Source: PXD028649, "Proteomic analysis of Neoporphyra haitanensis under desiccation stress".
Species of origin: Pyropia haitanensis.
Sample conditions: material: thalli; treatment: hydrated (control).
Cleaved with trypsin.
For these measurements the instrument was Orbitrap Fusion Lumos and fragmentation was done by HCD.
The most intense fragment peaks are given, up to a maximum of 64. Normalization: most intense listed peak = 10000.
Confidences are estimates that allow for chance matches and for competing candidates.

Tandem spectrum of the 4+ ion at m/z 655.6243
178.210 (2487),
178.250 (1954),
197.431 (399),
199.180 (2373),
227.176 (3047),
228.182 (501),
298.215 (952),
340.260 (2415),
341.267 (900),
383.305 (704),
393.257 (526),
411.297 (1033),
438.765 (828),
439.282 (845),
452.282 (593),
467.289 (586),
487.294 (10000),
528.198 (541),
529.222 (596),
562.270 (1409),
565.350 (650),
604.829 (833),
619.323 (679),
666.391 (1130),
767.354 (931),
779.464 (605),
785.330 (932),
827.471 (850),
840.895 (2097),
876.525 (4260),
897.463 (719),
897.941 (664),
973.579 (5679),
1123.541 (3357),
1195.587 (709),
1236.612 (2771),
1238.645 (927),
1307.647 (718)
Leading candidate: LLLAPGEEDEKPAGLIPPLTFGLTK
Confidence: 0.90
Formula: C122H199N27O36
Backbone bonds with an ion: 7 of 24
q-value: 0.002
Source protein: Uncharacterized protein (I4F81_009612, A0ACC3CB70)
Location: 158-182
Stretches of unproven order: P5-I16, T20-K25
Peak labels: y9²⁺ (487.294); y9 (973.579); y8 (876.525); b2 (227.176); b3 (340.260); a2 (199.180); y6 (666.391); b4 (411.297); int(LLA) (298.215); y8²⁺ (438.765); a4 (383.305); y7 (779.464); int(PGEED) (528.198); b2 13C (228.182)